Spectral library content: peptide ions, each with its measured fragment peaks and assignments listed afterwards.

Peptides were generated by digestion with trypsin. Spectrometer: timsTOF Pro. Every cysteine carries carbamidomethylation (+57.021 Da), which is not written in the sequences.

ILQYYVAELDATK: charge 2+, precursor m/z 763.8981
1301.627[18.0]
1283.613[15.0] y11-NH3
1174.570[10.9]
1172.588[8.5]
1172.569[21.0] y10
1154.538[11.6]
1093.482[15.2]
1060.514[8.3]
1010.507[49.2] y9 isotope
1009.510[46.7] y9
858.447[8.9]
846.446[65.7] y8
797.434[14.8]
766.695[8.6]
757.303[11.2]
755.843[23.2]
750.855[10.6]
747.381[100.0] y7
735.288[12.9]
731.314[11.5]
717.340[8.1]
714.333[8.7]
702.795[8.4]
699.351[15.4]
697.822[8.8]
680.295[13.0]
677.353[21.2]
676.336[23.9] y6
653.363[8.7]
650.818[20.3] y11++
650.281[8.2]
646.366[8.6]
642.806[8.4]
641.814[48.6] y11-H2O++
641.290[10.4]
639.800[38.6]
618.805[8.8]
616.775[10.2]
616.755[11.8]
609.263[8.0]
608.271[8.0]
596.787[11.3]
582.282[9.2]
570.328[8.8]
568.268[15.7] internal-LQYY
557.298[8.8]
549.304[10.4]
537.228[16.1]
530.764[14.2]
522.258[9.4]
519.306[9.8]
518.296[10.2] b4
517.773[8.2]
516.753[10.4]
469.246[8.3]
457.227[9.2]
438.158[12.3]
436.222[15.3]
434.216[30.5] y4
408.232[14.4]
369.046[8.6]
355.231[72.3] b3
327.235[8.3] a3
264.126[13.1]
Probability: 0.99

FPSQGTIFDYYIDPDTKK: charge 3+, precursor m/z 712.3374
1157.525[8.6]
993.478[11.2]
993.453[64.5] b9
984.494[9.9]
979.491[28.7] y8
975.416[8.9]
946.896[9.5]
945.935[16.4]
937.437[9.0] y16-NH3++
904.390[8.1]
902.938[12.5]
874.104[8.3]
861.403[9.8] b8-NH3
838.403[8.8] y14++
823.367[8.3]
820.322[7.8]
818.454[8.3]
817.423[14.2]
816.442[66.9] y7
810.891[7.7]
731.364[22.7] b7
716.776[7.8]
714.997[8.5]
714.331[7.9] b7-NH3
704.369[27.4]
704.191[7.9]
703.835[11.0]
703.354[100.0] y6
698.024[10.0]
689.018[8.3]
688.256[10.8]
674.296[11.2]
672.015[10.1]
669.297[9.1]
658.606[8.6]
630.302[7.7]
619.797[10.5]
618.284[15.6] b6
592.990[8.0]
591.321[9.0]
589.317[11.2]
588.327[95.6] y5
588.272[13.5]
585.293[13.9]
584.294[8.1] internal-PSQGTI
579.265[9.0]
572.283[15.4] y9++ isotope
571.783[14.8] y9++
568.150[9.0]
565.769[7.8]
564.292[11.4]
564.263[8.1]
552.233[10.0]
548.555[9.2]
535.268[8.7]
513.687[9.1]
500.175[12.3]
497.229[9.2]
491.276[8.6] y4
442.221[8.8] internal-PDTK
412.689[8.0]
351.151[10.5]
306.144[8.5]
266.594[10.2]
Probability: 0.99

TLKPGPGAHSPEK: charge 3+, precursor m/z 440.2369
977.466[18.3]
976.478[38.5] y10
879.421[75.7] y9
861.413[79.0] y9-H2O
822.399[69.1] y8
805.397[36.0]
803.380[16.8]
751.323[14.1]
732.373[18.0]
725.352[67.0] y7
715.338[19.8]
701.328[14.0]
695.303[21.8]
687.308[18.2]
676.299[41.7]
604.275[84.6]
597.291[54.4] y5
586.265[52.1]
574.255[22.4]
566.308[15.6]
552.784[15.0] y11++
544.278[15.0] y11-NH3++
541.243[22.0]
533.296[15.3]
529.250[16.4]
517.251[44.1]
509.273[22.3]
507.223[100.0]
499.241[17.5]
497.301[19.6] b5
489.243[41.8]
489.216[31.5]
488.740[19.3] y10++
479.230[67.2]
466.234[19.7]
461.226[33.2]
460.240[15.6] y4
459.754[19.9]
457.087[13.6]
451.200[24.7]
451.181[21.0]
450.197[24.7]
432.193[40.8]
431.714[13.9]
431.207[13.4] y9-H2O++
425.213[15.3]
422.199[13.7]
416.258[13.5]
411.712[26.6]
403.204[16.4]
392.196[28.6]
374.058[18.9]
373.204[90.6] y3
368.194[16.2]
363.171[64.2] y7++
354.208[21.2]
353.149[14.8] internal-GAHS
337.186[18.4]
337.140[15.8]
336.157[14.4]
283.135[30.6] internal-GPGA
264.616[30.3]
243.136[26.1]
226.113[13.8]
Probability: 0.99

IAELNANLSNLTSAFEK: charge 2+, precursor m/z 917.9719
1522.769[6.5]
1410.695[9.0]
1408.690[13.7] y13
1391.661[5.6] y13-NH3
1294.643[33.1] y12
1224.615[44.3] y11 isotope
1223.614[36.4] y11
1109.572[38.8] y10
1078.872[5.2]
1040.522[6.1] b10
996.487[88.9] y9
927.487[7.8]
926.475[6.9] b9
909.457[100.0] y8
908.961[22.4] precursor-H2O++
900.946[7.7]
862.435[10.9]
861.944[5.5]
839.451[43.6] b8
826.412[24.8] y15++ isotope
825.904[15.3] y15++
822.429[14.2] b8-NH3
817.899[6.1]
817.409[13.2]
805.404[10.9]
795.417[18.3] y7
761.391[29.7] y14++
752.889[8.5]
726.370[36.3] b7
709.345[24.1] b7-NH3
704.852[6.9] y13++
692.321[11.9]
682.333[48.9] y6
681.377[5.3]
681.343[8.1]
680.887[7.8]
665.326[7.1]
655.330[7.2]
648.846[5.9]
637.327[5.7]
613.289[5.5]
612.324[51.5] b6
595.301[36.6] b6-NH3
584.332[7.3] a6
581.285[59.2] y5
541.290[50.0] b5
524.265[25.7] b5-NH3
513.302[5.1]
510.273[5.2]
500.252[7.1]
499.242[29.3]
498.292[6.4]
496.271[14.2]
494.254[18.3] y4
450.188[6.4]
428.216[6.9]
427.250[43.8] b4
423.217[17.4] y3
410.192[7.5]
408.254[5.5]
399.256[14.0] a4
382.226[5.0]
314.167[41.6] b3
286.174[6.2] a3
Probability: 0.99